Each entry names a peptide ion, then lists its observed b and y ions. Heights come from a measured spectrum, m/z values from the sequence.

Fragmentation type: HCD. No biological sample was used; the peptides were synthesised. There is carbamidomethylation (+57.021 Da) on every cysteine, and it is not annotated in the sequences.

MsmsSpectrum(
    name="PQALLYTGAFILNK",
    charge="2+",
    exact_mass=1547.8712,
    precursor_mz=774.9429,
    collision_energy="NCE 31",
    ions=[(147.113, 26, "y1"), (226.119, 100, "b2"), (261.156, 59, "y2"), (297.156, 93, "b3"), (374.240, 31, "y3"), (410.240, 64, "b4"), (487.324, 15, "y4"), (523.324, 18, "b5"), (634.392, 10, "y5"), (686.387, 17, "b6"), (705.429, 5, "y6"), (762.451, 14, "y7"), (863.499, 24, "y8"), (1026.562, 38, "y9"), (1062.562, 8, "b10"), (1252.730, 14, "y11"), (1323.767, 17, "y12"), (1451.826, 6, "y13")]
)

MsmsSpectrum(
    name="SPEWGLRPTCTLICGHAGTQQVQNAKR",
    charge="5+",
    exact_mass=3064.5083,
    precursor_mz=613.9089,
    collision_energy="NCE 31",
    ions=[(175.119, 55, "y1"), (185.092, 53, "b2"), (303.214, 5, "y2"), (308.680, 4, "y5++"), (314.135, 43, "b3"), (358.214, 7, "y6++"), (374.251, 7, "y3"), (446.573, 5, "y12+++"), (488.294, 51, "y4"), (500.214, 8, "b4"), (565.307, 8, "y10++"), (616.353, 100, "y5"), (646.310, 6, "b17+++"), (669.355, 17, "y12++"), (681.339, 6, "y18+++"), (697.866, 15, "y13++"), (699.845, 6, "b12++"), (715.421, 36, "y6"), (777.881, 45, "y14++"), (784.372, 17, "b21+++"), (826.421, 9, "b7"), (834.423, 26, "y15++"), (836.403, 22, "b14++"), (856.108, 9, "y23+++")]
)

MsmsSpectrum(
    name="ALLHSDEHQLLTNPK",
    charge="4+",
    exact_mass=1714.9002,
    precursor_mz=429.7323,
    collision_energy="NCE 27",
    ions=[(147.113, 3, "y1"), (185.128, 13, "b2"), (244.166, 30, "y2"), (344.502, 2, "b9+++"), (358.208, 8, "y3"), (452.220, 2, "b8++"), (459.256, 22, "y4"), (473.572, 88, "y12+++"), (475.775, 9, "y8++"), (511.267, 100, "y13+++"), (516.249, 26, "b9++"), (540.296, 17, "y9++"), (548.962, 60, "y14+++"), (572.340, 30, "y5"), (572.791, 17, "b10++"), (597.809, 3, "y10++"), (629.333, 2, "b11++"), (641.325, 70, "y11++"), (685.424, 33, "y6"), (709.855, 47, "y12++"), (766.397, 8, "y13++"), (813.483, 12, "y7"), (903.432, 3, "b8")]
)

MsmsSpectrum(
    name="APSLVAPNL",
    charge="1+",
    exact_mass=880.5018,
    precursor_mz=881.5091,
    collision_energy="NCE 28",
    ions=[(169.097, 4, "b2"), (246.145, 6, "y2"), (256.129, 6, "b3"), (343.198, 64, "y3"), (369.213, 21, "b4"), (414.235, 52, "y4"), (468.282, 63, "b5"), (513.303, 3, "y5"), (539.319, 100, "b6"), (626.387, 2, "y6"), (636.372, 3, "b7"), (713.419, 1, "y7"), (750.414, 4, "b8"), (810.472, 2, "y8")]
)

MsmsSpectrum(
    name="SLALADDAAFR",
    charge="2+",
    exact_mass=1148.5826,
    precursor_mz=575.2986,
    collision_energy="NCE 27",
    ions=[(175.119, 4, "y1"), (201.123, 82, "b2"), (272.160, 95, "b3"), (322.187, 5, "y2"), (383.180, 1, "y7++"), (385.245, 11, "b4"), (393.224, 5, "y3"), (439.722, 6, "y8++"), (456.282, 4, "b5"), (464.262, 15, "y4"), (475.241, 5, "y9++"), (531.783, 1, "y10++"), (571.309, 1, "b6"), (579.289, 17, "y5"), (686.336, 1, "b7"), (694.315, 47, "y6"), (757.373, 1, "b8"), (765.353, 100, "y7"), (878.437, 43, "y8"), (949.474, 56, "y9"), (1062.558, 1, "y10")]
)

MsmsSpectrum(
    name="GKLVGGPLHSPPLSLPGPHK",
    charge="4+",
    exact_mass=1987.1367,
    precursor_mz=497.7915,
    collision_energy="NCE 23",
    ions=[(147.113, 2, "y1"), (186.124, 14, "b2"), (268.153, 51, "y5++"), (299.208, 4, "b3"), (324.695, 3, "y6++"), (348.206, 1, "y10+++"), (348.538, 1, "b11+++"), (368.211, 2, "y7++"), (377.217, 2, "y11+++"), (380.889, 1, "b12+++"), (381.224, 4, "y3"), (398.276, 5, "b4"), (422.903, 3, "y12+++"), (430.261, 3, "b9++"), (438.246, 7, "y4"), (447.594, 5, "b14+++"), (473.279, 1, "y9++"), (473.777, 5, "b10++"), (511.956, 1, "y15+++"), (512.319, 1, "b6"), (521.806, 7, "y10++"), (522.303, 16, "b11++"), (530.963, 9, "y16+++"), (535.299, 100, "y5"), (563.986, 12, "y17+++"), (565.322, 6, "y11++"), (570.830, 3, "b12++"), (601.681, 15, "y18+++"), (614.684, 2, "b19+++"), (627.372, 18, "b13++"), (633.851, 3, "y12++"), (648.383, 3, "y6"), (670.888, 62, "b14++"), (722.456, 2, "b8"), (727.430, 18, "b15++"), (735.415, 9, "y7"), (795.941, 15, "y16++"), (845.475, 1, "y17++"), (848.499, 1, "y8"), (859.515, 1, "b9"), (945.552, 1, "y9"), (946.547, 3, "b10"), (1042.604, 1, "y10"), (1043.600, 1, "b11")]
)

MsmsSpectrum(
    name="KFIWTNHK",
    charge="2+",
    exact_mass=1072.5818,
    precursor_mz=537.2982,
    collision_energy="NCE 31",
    ions=[(147.113, 29, "y1"), (276.171, 26, "b2"), (284.172, 28, "y2"), (389.255, 21, "b3"), (398.215, 18, "y3"), (399.716, 5, "y6++"), (473.251, 18, "y7++"), (499.262, 36, "y4"), (575.334, 5, "b4"), (676.382, 3, "b5"), (685.342, 88, "y5"), (790.425, 8, "b6"), (798.426, 100, "y6"), (927.484, 20, "b7"), (945.494, 90, "y7")]
)

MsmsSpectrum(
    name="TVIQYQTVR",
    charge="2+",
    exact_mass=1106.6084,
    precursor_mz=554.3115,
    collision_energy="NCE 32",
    ions=[(175.119, 14, "y1"), (201.123, 71, "b2"), (274.187, 3, "y2"), (314.207, 6, "b3"), (375.235, 11, "y3"), (397.711, 2, "y6++"), (442.266, 2, "b4"), (454.253, 7, "y7++"), (503.294, 18, "y4"), (605.329, 1, "b5"), (666.357, 84, "y5"), (794.416, 75, "y6"), (907.500, 100, "y7"), (1006.568, 1, "y8")]
)

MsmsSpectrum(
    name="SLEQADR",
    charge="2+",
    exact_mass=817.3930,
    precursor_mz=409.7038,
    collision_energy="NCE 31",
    ions=[(175.119, 65, "y1"), (201.123, 94, "b2"), (290.146, 10, "y2"), (361.183, 27, "y3"), (489.242, 48, "y4"), (618.284, 100, "y5")]
)

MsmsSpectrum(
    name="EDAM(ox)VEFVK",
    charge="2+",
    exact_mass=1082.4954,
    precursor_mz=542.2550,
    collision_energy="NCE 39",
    ions=[(147.113, 100, "y1"), (245.077, 26, "b2"), (246.181, 54, "y2"), (316.114, 10, "b3"), (384.702, 1, "y6++"), (393.250, 54, "y3"), (463.149, 4, "b4"), (522.292, 46, "y4"), (562.218, 4, "b5"), (621.361, 53, "y5"), (768.396, 11, "y6"), (839.433, 5, "y7"), (954.460, 2, "y8")]
)

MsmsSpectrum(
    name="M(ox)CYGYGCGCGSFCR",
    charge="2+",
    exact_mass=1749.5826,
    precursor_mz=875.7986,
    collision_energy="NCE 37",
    ions=[(175.119, 24, "y1"), (308.073, 57, "b2"), (335.150, 13, "y2"), (471.137, 28, "b3"), (482.218, 9, "y3"), (528.158, 3, "b4"), (569.250, 11, "y4"), (626.271, 30, "y5"), (786.302, 13, "y6"), (843.324, 42, "y7"), (1003.354, 23, "y8"), (1060.376, 100, "y9"), (1223.439, 28, "y10"), (1280.461, 78, "y11"), (1443.524, 38, "y12"), (1603.554, 3, "y13")]
)